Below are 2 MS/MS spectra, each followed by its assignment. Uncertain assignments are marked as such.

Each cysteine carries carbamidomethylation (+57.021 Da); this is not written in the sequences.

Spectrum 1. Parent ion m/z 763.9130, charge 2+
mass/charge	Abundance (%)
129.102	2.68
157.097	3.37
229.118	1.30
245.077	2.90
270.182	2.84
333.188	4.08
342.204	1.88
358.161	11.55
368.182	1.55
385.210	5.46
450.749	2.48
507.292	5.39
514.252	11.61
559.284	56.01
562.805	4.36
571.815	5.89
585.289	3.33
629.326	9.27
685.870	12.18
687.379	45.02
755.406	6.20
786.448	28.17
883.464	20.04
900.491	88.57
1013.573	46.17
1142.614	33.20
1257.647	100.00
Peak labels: 129.102 is a1, 157.097 is b1, 229.118 is internal ID, 245.077 is internal DE, 270.182 is b2, 333.188 is y3, 358.161 is internal IDE, 385.210 is b3, 450.749 is y8++, 507.292 is y9++, 514.252 is b4, 559.284 is y5, 562.805 is y10-H2O++, 571.815 is y10++, 629.326 is y11++, 685.870 is y12++, 687.379 is y6, 755.406 is parent-NH3++, 786.448 is y7, 883.464 is y8-NH3, 900.491 is y8, 1013.573 is y9, 1142.614 is y10, 1257.647 is y11
Sequences that fit:
1) [Carbamyl]-IIDELNVKPEGTR - fair

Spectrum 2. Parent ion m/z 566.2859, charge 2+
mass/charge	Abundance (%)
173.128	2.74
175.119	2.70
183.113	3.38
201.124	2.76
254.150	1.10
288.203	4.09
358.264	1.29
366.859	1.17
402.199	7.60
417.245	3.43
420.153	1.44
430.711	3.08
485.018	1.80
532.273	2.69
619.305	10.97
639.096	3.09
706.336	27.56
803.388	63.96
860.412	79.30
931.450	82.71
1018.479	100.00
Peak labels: 173.128 is a2, 175.119 is y1, 183.113 is b2-H2O, 201.124 is b2, 254.150 is b3-H2O, 288.203 is y2, 402.199 is y7++, 417.245 is y3, 430.711 is y8++, 532.273 is y4, 619.305 is y5, 706.336 is y6, 803.388 is y7, 860.412 is y8, 931.450 is y9, 1018.479 is y10
Sequences that fit:
1) ISAGPSSDEIR - firm
Explained intensity: 98% | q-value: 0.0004 | Protein's organism: Homo sapiens

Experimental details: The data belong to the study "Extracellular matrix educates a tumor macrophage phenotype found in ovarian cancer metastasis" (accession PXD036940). Sample from Homo sapiens. The study asks whether the tumor extracellular matrix directly educates tumor-associated macrophage phenotypes in ovarian cancer omental metastasis. Patient metastatic tissues were decellularized, and their ECM composition was profiled by ECM-focused proteomics; these profiles were grouped into ECM composition groups and related to disease score and immune cell counts. Monocytes were then cultured on the decellularized tissues. Protease for the digest: trypsin. The instrument was Q Exactive.